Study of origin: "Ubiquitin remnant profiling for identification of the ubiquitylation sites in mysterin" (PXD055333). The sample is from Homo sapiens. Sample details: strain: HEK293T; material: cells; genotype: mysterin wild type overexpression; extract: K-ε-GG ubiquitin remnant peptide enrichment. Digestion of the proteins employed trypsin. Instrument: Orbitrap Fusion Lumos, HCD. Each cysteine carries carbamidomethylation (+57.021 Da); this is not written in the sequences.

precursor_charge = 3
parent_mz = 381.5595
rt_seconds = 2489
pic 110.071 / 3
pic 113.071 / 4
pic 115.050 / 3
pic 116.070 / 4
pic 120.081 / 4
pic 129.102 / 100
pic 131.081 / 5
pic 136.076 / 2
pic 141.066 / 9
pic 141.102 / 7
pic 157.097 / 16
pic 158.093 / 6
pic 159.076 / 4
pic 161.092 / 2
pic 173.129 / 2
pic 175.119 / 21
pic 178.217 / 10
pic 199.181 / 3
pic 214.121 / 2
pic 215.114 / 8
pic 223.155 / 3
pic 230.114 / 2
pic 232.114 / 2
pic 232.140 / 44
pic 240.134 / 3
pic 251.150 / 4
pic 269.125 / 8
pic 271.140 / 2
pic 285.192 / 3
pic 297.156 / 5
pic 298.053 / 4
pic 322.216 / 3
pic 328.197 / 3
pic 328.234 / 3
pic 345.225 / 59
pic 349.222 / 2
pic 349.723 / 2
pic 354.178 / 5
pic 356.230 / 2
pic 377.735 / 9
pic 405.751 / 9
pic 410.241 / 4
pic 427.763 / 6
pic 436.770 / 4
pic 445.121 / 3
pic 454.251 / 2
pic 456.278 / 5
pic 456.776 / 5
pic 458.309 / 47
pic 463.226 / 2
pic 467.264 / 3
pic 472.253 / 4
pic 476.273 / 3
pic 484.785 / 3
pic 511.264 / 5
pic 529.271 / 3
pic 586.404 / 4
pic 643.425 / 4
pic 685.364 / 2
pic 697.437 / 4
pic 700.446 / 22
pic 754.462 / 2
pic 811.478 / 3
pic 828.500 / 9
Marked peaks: 175.12 y(1) +R; 232.14 y(2) +G; 345.23 y(3) +I; 458.31 y(4) +I; 700.45 y(5) +K[GG]; 828.50 y(6) +Q; 157.10 b(2) +GV; 214.12 b(3) +G; 685.36 b(6) +TQK[GG]; 484.79 b(9)^2 +IIG; 158.09 y(1)-17; 215.11 y(2)-17; 328.20 y(3)-17; 811.48 y(6)-17; 297.16 b(4)-18; 129.10 a(2); 131.08 internal GT-28; 141.07 internal GT-18; 159.08 internal GT; 230.11 internal TQ; 328.23 internal K[GG]I-28; 356.23 internal K[GG]I; 472.25 internal TQK[GG]; 529.27 internal GTQK[GG]
Best match: GVGTQK[GG]IIGR
Match confidence: high, 99%
Mods: a diglycine remnant of ubiquitin on K6
Mass error: -0.1 ppm
Intensity explained: 71%
Cleavages seen: 8 of 9
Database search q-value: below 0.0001
Source protein: Protein DDI1 homolog 2 (DDI2, Q5TDH0)
Residues: 284-293
Protein's organism: Homo sapiens
Neutral mass: 1141.657 Da